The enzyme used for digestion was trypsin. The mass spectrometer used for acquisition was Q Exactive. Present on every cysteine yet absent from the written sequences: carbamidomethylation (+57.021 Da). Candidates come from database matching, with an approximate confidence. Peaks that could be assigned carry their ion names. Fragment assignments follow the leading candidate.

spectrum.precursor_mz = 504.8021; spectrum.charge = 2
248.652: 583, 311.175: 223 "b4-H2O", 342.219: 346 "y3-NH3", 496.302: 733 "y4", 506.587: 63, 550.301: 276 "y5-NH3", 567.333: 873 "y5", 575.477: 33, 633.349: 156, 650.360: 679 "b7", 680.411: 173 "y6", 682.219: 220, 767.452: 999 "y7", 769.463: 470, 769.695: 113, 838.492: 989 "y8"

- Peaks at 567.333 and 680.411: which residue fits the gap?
  Spacing 113.078 -> leucine or isoleucine (L/I), residue mass 113.084.

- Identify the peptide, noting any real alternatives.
  GLASLAHIAR (prob. 0.99)